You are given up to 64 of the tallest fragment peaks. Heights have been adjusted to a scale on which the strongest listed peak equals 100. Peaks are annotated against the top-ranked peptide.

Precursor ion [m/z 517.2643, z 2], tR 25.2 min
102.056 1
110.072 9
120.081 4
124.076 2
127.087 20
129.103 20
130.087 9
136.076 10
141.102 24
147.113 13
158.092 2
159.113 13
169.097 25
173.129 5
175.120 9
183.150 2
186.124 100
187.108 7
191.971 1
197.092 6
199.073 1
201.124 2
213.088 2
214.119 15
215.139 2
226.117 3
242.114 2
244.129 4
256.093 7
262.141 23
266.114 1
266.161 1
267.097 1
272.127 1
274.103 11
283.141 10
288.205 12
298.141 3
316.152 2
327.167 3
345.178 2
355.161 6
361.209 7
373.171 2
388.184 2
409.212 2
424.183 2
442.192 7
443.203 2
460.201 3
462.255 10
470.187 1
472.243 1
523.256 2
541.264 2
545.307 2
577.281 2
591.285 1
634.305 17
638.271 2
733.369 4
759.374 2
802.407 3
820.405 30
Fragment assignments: y1 at 147.113, y2 at 262.141, y3 at 361.209, y4 at 462.255, y5 at 577.281, y6 at 634.305, y7 at 733.369, y8 at 820.405, b2 at 214.119, y1-H2O at 129.103, y1-NH3 at 130.087, y2-H2O at 244.129, b2-NH3 at 197.092, b3-H2O at 283.141, a2 at 186.124, int VS-CO at 159.113, int VS-H2O at 169.097, int TV-CO at 173.129, int VS at 187.108, int TV at 201.124, int GDT-H2O at 256.093, int GDT at 274.103, int DTV-H2O at 298.141, int DTV at 316.152, int VGDT at 373.171
Likeliest peptide: NVSVGDTVDK
Confidence: high
Chemical formula: C42H72N12O18
Monoisotopic mass: 1032.5088 Da
Matched intensity: 69%
Backbone bonds with an ion: 8 of 9
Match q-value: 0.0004
Protein match: Uncharacterized protein (HMPREF9195_01580, A0AA87NLA8)
Residues: 495-504
Observed mass: 1032.514 Da

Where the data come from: Recorded for this sample: organism: Treponema sp. T19; material: cell pellet. Proteolysis was carried out with trypsin. Acquisition instrument: Q Exactive.